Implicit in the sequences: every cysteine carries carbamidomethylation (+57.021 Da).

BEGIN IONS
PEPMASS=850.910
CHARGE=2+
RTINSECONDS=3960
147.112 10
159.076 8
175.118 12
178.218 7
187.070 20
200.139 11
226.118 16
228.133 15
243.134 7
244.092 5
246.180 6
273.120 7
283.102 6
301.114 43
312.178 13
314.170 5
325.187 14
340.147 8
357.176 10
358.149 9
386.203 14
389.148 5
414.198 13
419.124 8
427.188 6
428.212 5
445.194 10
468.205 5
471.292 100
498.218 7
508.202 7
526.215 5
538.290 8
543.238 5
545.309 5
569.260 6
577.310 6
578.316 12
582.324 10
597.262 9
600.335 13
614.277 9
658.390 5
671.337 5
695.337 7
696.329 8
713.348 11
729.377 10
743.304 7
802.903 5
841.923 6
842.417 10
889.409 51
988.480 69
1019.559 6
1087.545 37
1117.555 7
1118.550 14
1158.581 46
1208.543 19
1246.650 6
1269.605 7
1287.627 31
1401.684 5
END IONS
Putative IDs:
#1 GENLEAVVCEEPQVK (prob. 99%)
Calculated mass: 1699.8087 Da | Intensity explained: 73% | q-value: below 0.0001 | From protein: CD99 antigen-like protein 2 (CD99L2, Q8TCZ2) | Taxon: Homo sapiens | Measured neutral mass: 1699.805 Da | Stretches of unproven order: G1-E2, P12-Q13
Fragment annotation:
y1+ 147.112
a2+ 159.076
b2+ 187.070
internal NL-CO 200.139
internal PQ 226.118
internal NL 228.133
internal LE 243.134
internal EN 244.092
y2+ 246.180
a3+ 273.120
b3-H2O+ 283.102
b3+ 301.114
internal LEA 314.170
internal PQV 325.187
internal ENL 357.176
a4+ 386.203
internal VCE 389.148
b4+ 414.198
internal CEE 419.124
internal NLEA 428.212
y4+ 471.292
b5-NH3+ 526.215
b5+ 543.238
y5-H2O+ 582.324
y5+ 600.335
b6+ 614.277
b7-H2O+ 695.337
b7+ 713.348
y6+ 729.377
y7+ 889.409
y8+ 988.480
y9+ 1087.545
y10+ 1158.581
y11-H2O+ 1269.605
y11+ 1287.627

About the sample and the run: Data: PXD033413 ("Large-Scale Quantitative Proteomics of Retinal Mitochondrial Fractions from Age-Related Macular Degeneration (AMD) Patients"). The sample was taken from Homo sapiens. Conditions of this sample: material: retinal pigment epithelium, organelle-enriched fraction; clinical group: early AMD (Minnesota Grading System stage 2). The digest was prepared with trypsin. Instrument = Orbitrap Fusion Lumos.